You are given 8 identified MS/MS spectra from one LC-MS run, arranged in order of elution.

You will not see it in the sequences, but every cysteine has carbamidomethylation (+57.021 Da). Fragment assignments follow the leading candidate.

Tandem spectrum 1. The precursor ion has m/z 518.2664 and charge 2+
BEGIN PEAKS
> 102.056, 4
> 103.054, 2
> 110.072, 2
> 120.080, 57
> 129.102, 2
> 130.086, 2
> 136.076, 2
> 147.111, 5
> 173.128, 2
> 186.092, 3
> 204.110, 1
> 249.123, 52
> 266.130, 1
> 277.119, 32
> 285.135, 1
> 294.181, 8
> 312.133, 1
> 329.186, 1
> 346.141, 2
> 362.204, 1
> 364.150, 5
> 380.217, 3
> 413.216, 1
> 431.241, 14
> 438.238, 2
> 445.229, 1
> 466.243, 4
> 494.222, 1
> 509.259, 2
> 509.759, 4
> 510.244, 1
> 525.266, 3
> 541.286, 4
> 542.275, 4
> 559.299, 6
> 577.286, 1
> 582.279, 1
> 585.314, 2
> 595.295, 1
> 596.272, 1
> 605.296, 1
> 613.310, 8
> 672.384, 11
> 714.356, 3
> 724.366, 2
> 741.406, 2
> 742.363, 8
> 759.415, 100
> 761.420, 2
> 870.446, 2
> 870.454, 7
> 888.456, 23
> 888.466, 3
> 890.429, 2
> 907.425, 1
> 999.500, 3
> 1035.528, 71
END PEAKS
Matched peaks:
y1+	147.11
y2+	294.18
y3+	431.24
y4+	559.30
y5+	672.38
y6+	759.42
y6++	380.22
y7+	888.46
b2+	277.12
b3+	364.15
b5+	605.30
y1-H2O+	129.10
y1-NH3+	130.09
y4-H2O+	541.29
y4-NH3+	542.28
y6-H2O+	741.41
y7-H2O+	870.45
b3-H2O+	346.14
a2+	249.12
precursor-H2O++	509.26
precursor-NH3++	509.76
precursor+	1035.53
HF internal	285.14
SLQH internal	466.24
immonium E	102.06
immonium H	110.07
immonium F	120.08
Sequences that fit:
  FESLQHFK | 99%
Modified residues: none; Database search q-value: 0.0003; Organism: Cucumis melo; Precursor neutral mass: 1034.518 Da; Order not shown by the fragments: none

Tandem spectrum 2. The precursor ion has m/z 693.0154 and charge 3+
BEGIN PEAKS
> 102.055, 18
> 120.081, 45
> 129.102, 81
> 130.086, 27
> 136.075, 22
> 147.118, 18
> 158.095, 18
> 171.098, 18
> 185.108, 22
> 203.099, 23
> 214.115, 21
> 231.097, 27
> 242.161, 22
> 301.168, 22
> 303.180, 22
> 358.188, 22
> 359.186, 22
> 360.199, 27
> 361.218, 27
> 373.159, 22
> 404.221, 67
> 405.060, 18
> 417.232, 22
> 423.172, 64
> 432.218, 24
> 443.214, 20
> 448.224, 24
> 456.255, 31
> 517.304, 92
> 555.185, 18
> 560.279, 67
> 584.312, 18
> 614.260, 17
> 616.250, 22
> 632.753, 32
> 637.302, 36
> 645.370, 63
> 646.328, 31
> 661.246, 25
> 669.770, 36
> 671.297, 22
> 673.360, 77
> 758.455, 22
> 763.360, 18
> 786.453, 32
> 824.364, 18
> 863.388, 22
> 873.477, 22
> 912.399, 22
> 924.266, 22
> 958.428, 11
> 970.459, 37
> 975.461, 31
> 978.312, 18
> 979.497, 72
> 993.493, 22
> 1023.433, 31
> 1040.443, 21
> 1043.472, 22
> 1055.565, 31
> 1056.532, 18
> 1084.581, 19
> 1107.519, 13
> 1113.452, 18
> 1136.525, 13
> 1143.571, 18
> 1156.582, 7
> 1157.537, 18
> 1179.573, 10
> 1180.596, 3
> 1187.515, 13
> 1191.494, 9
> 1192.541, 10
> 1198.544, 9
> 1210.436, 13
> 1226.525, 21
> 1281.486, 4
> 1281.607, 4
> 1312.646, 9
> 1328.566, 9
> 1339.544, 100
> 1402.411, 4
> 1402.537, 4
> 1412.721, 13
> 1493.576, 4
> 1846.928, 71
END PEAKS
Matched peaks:
y4+	432.22
y5+	560.28
y6+	673.36
y7+	786.45
y8+	873.48
y10+	1084.58
y14+	1412.72
y18+	1846.93
b2+	231.10
y1-NH3+	158.10
y19-H2O++	979.50
b10-H2O+	975.46
b12-NH3+	1187.52
b13-H2O++	637.30
a2+	203.10
immonium E	102.06
Sequences that fit:
  TEPISHGPSSPNSLLQDAAR | 90%
Modified residues: none; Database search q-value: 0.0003; Organism: Cucumis melo; Precursor neutral mass: 2076.024 Da; Order not shown by the fragments: T1-E2, P3-H6, G7-S10, P11-N12, D17-R20

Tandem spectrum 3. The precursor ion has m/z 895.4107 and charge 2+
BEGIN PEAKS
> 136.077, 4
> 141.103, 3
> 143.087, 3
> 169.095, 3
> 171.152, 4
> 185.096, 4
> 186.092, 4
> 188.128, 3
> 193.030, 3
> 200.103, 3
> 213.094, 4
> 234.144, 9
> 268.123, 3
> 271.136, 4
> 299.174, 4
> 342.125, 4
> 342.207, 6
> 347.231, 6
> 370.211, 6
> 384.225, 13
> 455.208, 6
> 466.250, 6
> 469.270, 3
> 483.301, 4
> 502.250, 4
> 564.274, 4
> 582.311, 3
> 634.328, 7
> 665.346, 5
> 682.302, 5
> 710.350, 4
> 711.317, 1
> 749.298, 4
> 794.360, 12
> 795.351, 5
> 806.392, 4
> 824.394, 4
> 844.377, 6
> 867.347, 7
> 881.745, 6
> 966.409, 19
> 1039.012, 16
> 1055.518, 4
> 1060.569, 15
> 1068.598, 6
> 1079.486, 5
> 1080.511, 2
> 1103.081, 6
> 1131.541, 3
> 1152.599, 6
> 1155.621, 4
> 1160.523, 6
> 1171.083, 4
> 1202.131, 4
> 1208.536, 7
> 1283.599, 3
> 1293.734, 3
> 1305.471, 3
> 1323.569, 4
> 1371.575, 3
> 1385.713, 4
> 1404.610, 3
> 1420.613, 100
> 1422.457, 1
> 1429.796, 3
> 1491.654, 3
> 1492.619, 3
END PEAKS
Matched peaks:
y5+	634.33
y6+	794.36
y8+	966.41
y9+	1079.49
y10+	1208.54
y11+	1323.57
y12+	1420.61
y13+	1491.65
b4+	299.17
b5+	370.21
b7-H2O+	564.27
b9-H2O+	806.39
AP-CO internal	141.10
AP internal	169.10
Sequences that fit:
  AAVGAPDEIGDCPFSQR | 99%
Modified residues: only the fixed ones; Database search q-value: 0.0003; Organism: Cucumis melo; Precursor neutral mass: 1788.807 Da; Order not shown by the fragments: A1-G4, G10-D11, P13-R17

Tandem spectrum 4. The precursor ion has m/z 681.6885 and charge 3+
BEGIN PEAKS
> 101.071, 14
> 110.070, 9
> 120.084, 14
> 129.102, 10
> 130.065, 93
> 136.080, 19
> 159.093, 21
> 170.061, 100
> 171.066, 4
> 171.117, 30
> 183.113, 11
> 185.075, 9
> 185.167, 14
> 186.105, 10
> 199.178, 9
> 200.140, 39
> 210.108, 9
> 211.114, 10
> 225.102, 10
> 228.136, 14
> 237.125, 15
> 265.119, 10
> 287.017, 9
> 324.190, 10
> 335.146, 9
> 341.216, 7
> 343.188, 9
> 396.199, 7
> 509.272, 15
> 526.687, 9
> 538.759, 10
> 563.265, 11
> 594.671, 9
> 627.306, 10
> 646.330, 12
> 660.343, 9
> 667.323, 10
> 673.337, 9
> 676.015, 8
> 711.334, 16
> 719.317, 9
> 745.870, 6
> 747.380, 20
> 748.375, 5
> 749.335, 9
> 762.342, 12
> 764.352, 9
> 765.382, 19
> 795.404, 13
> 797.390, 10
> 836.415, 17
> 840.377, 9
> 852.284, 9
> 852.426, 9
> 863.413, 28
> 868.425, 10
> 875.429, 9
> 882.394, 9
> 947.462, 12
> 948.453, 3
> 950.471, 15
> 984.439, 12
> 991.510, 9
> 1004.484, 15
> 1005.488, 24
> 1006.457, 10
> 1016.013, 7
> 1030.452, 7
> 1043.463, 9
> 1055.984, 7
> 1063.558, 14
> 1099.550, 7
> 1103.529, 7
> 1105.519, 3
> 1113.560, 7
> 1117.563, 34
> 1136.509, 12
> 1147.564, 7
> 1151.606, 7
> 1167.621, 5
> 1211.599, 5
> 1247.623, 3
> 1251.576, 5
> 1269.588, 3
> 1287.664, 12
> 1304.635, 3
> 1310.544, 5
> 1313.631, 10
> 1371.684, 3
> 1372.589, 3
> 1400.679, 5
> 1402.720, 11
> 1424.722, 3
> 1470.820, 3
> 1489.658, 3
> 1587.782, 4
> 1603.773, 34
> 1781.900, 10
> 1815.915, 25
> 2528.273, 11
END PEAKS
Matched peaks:
y4+	509.27
y5+	646.33
y6+	747.38
y7+	875.43
y8+	1004.48
y9+	1117.56
y11+	1287.66
y12+	1402.72
y14+	1603.77
y16+	1815.92
b2+	228.14
b3+	341.22
y1-H2O+	129.10
y9-H2O+	1099.55
b3-NH3+	324.19
b8-H2O+	795.40
b11-NH3+	1151.61
a1+	101.07
a2+	200.14
precursor-NH3+++	676.02
immonium H	110.07
Sequences that fit:
  QVLVNSDGLLEQTHFQSK | 99%
Modified residues: none; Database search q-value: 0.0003; Precursor neutral mass: 2042.044 Da; Order not shown by the fragments: Q1-V2, N5-S6, G8-L9, F15-K18

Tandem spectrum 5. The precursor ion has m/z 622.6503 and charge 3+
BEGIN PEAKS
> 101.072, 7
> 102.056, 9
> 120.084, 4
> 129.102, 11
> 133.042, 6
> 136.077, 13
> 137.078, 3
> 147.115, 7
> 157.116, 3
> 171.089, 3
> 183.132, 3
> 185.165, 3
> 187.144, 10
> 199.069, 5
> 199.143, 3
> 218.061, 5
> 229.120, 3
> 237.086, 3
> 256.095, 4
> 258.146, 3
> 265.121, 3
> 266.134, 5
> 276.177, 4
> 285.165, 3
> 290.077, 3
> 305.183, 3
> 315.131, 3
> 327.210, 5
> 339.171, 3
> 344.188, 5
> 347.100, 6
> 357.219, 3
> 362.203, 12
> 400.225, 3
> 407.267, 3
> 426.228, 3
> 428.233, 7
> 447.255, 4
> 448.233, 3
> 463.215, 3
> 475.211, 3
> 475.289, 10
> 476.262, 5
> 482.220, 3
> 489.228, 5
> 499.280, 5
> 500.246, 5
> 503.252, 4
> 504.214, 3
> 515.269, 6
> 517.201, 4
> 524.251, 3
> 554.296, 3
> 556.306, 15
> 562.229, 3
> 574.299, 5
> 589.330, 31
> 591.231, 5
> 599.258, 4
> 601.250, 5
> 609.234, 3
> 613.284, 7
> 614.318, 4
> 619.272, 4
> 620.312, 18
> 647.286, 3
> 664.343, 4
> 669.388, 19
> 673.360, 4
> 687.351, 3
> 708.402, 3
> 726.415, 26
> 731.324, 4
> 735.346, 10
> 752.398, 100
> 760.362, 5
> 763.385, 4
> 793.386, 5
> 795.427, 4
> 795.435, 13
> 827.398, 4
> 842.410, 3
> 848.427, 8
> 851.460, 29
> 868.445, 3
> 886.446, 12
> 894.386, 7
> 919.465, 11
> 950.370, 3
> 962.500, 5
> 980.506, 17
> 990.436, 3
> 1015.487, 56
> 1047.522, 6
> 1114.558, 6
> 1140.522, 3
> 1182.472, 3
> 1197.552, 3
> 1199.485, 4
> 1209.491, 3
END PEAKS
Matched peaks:
y1+	147.12
y3+	305.18
y4+	362.20
y5+	475.29
y6+	589.33
y7+	752.40
y8+	851.46
y8++	426.23
y9+	980.51
y10+	1140.52
y11+	1197.55
b3+	357.22
b5+	499.28
b6+	556.31
b7+	669.39
b8+	726.42
b9+	886.45
b10+	1015.49
b11+	1114.56
y1-H2O+	129.10
y4-H2O+	344.19
y9-H2O+	962.50
b8-H2O+	708.40
b9-H2O+	868.45
GC internal	218.06
LD internal	229.12
DAAG internal	315.13
GCE internal	347.10
immonium E	102.06
immonium C(cam)	133.04
immonium Y	136.08
immonium Y iso1	137.08
Sequences that fit:
  KLDAAGIGCEVYNLGTGK | 99%
Modified residues: only the fixed ones; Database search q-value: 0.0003; Organism: Cucumis melo; Precursor neutral mass: 1864.929 Da; Order not shown by the fragments: K1-D3, T16-G17

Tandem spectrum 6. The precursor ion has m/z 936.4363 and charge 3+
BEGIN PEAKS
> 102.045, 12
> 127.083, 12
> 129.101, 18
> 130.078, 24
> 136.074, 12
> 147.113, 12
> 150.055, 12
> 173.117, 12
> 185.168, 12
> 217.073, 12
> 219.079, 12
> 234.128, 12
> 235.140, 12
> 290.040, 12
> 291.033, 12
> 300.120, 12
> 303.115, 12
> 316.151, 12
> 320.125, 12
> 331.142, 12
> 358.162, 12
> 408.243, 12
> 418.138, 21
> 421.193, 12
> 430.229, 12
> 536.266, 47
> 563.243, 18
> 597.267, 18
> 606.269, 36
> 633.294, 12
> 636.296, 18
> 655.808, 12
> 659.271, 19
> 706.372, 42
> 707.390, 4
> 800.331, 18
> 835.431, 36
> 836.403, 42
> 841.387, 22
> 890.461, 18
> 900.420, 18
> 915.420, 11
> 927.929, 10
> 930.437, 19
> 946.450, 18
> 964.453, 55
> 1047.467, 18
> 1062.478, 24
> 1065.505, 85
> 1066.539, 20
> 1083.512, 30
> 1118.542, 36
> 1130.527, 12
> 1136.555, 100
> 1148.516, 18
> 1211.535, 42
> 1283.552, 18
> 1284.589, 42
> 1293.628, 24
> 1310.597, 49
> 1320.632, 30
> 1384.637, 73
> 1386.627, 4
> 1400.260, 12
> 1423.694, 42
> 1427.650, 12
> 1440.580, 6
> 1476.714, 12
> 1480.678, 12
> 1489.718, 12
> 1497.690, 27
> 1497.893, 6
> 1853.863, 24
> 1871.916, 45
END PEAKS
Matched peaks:
y1+	147.11
y5+	536.27
y7+	706.37
y8+	835.43
y9+	964.45
y10+	1065.51
y11+	1136.56
y13+	1384.64
y14+	1497.69
y17+	1853.86
b5+	563.24
b10+	1211.54
b10++	606.27
b11+	1310.60
b11++	655.81
b12+	1423.69
y1-H2O+	129.10
y9-H2O+	946.45
y11-H2O+	1118.54
y12-H2O++	633.29
y13-CH4SO+	1320.63
y14-NH3+	1480.68
b3-CH4SO+	300.12
b10-H2O++	597.27
precursor-H2O+++	930.44
M[Oxidation]A internal	219.08
TM[Oxidation]A internal	320.13
immonium Y	136.07
Sequences that fit:
  TM[Oxidation]DAKIYDEQVLTM[Oxidation]ATEEAVNTSSK | 99%
Modified residues: oxidation on M2 and oxidation on M14; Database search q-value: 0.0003; Precursor neutral mass: 2806.287 Da; Order not shown by the fragments: T1-K5, I6-D8, E9-Q10, T13-M14, A19-V20, N21-S24

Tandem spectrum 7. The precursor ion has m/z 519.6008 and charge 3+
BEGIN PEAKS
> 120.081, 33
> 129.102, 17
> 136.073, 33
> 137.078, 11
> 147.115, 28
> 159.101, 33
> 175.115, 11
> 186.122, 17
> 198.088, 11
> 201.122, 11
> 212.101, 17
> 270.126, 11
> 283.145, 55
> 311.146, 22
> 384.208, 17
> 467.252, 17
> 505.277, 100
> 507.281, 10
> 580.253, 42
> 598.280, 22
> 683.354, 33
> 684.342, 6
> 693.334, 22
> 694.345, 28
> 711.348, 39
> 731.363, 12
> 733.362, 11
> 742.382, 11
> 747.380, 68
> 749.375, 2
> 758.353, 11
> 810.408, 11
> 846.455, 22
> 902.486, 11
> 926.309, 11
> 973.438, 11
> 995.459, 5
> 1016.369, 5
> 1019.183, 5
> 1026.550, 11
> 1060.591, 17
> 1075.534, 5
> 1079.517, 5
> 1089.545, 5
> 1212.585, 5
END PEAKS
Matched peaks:
y1+	147.12
y4+	505.28
y6+	747.38
y7+	846.46
y9+	1060.59
b5+	711.35
b6+	810.41
y1-H2O+	129.10
b4-H2O+	580.25
b5-H2O+	693.33
a2+	283.15
a5+	683.35
immonium F	120.08
immonium Y	136.07
Sequences that fit:
  YFWTLVNQPNFK | 90%
Modified residues: none; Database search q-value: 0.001; Precursor neutral mass: 1555.781 Da; Order not shown by the fragments: Y1-W3, T4-L5, N7-Q8, P9-F11

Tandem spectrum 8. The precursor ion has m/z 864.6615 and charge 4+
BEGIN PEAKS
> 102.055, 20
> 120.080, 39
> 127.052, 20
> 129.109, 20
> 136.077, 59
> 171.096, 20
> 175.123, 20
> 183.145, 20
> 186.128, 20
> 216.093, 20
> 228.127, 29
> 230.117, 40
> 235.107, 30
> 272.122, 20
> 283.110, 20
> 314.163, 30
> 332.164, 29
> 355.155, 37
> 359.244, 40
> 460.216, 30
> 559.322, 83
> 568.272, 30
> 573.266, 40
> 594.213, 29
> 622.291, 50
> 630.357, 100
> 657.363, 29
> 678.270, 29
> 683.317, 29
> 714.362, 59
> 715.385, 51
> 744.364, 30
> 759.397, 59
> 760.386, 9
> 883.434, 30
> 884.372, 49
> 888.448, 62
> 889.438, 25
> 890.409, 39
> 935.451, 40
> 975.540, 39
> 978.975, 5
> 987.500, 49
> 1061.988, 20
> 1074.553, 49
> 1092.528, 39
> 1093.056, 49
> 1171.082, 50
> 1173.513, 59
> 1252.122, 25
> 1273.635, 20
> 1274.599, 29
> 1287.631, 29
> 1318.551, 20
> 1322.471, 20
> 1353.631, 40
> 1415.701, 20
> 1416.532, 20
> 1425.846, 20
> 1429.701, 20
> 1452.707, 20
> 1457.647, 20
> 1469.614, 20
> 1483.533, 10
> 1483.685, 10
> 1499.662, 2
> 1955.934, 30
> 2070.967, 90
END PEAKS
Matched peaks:
y3+	359.24
y5+	559.32
y6+	630.36
y7+	759.40
y8+	888.45
y9+	987.50
y10+	1074.55
y17+	1955.93
y18+	2070.97
y19++	1092.53
y22++	1252.12
y23++	1287.63
b2+	235.11
b7+	622.29
b12+	1173.51
y26-NH3++	1452.71
b5-H2O+	460.22
EAA internal	272.12
immonium E	102.06
immonium F	120.08
immonium Y	136.08
Sequences that fit:
  FSVGSGSPYAYGVLDNGYRYDLSVEEAAELAR | 90%
Modified residues: none; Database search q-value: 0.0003; Organism: Cucumis melo; Precursor neutral mass: 3454.617 Da; Order not shown by the fragments: F1-S2, V3-S7, P8-Y9, Y11-G12, N16-L22, A28-E29, L30-R32

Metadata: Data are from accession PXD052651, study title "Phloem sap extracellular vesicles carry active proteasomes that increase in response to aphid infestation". The sample analysed here came from Cucumis melo var. momordica. Phloem sap EVs purified, processed by automated SP3 on carboxylate magnetic beads, trypsin digested; nanoLC C18 60 min gradient on TripleTOF 6600plus, data-dependent acquisition. Conditions of this sample: material: phloem sap extracellular vesicles. Peptides were produced with trypsin as the protease. Spectra from TripleTOF 5600.